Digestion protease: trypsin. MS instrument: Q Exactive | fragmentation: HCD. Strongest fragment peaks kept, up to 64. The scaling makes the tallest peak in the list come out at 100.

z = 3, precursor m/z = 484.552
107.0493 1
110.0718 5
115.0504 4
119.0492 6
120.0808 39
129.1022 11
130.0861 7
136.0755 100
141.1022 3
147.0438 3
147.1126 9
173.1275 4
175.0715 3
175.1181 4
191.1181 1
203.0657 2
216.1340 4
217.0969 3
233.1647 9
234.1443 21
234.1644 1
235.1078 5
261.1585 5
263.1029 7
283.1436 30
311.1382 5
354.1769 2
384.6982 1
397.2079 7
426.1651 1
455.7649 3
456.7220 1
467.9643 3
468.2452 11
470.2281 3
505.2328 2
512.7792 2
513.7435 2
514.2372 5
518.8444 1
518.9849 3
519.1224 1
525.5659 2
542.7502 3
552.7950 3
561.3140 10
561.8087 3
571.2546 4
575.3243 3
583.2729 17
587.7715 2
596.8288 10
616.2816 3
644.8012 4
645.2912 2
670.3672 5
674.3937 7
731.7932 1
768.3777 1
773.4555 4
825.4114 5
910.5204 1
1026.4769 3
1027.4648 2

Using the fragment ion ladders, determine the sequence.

For the precursor at m/z 484.552 in charge state 3+, the neutral mass is 1450.634 Da.

The y series goes from the C-terminus, and its starting value is water plus a proton (19.018):
y1 147.1126: +128.0948 = K
y2 234.1443: +87.0317 = S
y3 397.2079: +163.0636 = Y
y4 468.2452: +71.0373 = A
y5 583.2729: +115.0277 = D
y ion 825.4114: +242.1385 = a gap (could be E + L/I, or K + N, in either order)
y ion 1026.4769: +201.0655 = a gap (could be N + S, in either order)
Intact peptide (MH+) less the final y ion: 425.16 = a stretch of undetermined residues

We read the b series from the N-terminus, starting from a proton (1.007):
b2 311.1382: +310.1309 = a gap (could be F + Y, in either order)
b3 426.1651: +115.0269 = D

Combined: (310.1309 Da)D(201.0655 Da)(242.1385 Da)DAYSK. These steps give only the mass of each gap.

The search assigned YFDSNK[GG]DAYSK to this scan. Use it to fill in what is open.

310.1309 Da is YF, whose residues add up to 310.132.
201.0655 Da is SN, whose residues add up to 201.075.
242.1385 Da is K[GG], whose residues add up to 242.138.
Whole peptide: calculated 1450.636 Da, measured 1450.634.

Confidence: 99%
Assignments: 147.1126 [y1+ +K]; 234.1443 [y2+ +S]; 397.2079 [y3+ +Y]; 468.2452 [y4+ +A]; 583.2729 [y5+ +D]; 825.4114 [y6+ +K[GG]]; 470.2281 [y7++ +N]; 1026.4769 [y8+ +S]; 513.7435 [y8++]; 571.2546 [y9++ +D]; 644.8012 [y10++ +F]; 311.1382 [b2+ +YF]; 426.1651 [b3+ +D]; 129.1022 [y1-H2O+]; 130.0861 [y1-NH3+]; 216.1340 [y2-H2O+]; 505.2328 [y8-NH3++]; 283.1436 [a2+]; 175.0715 [int. DS-CO]; 203.0657 [int. DS]; 235.1078 [int. AY]; 263.1029 [int. FD]; 120.0808 [imm(F)]; 136.0755 [imm(Y)]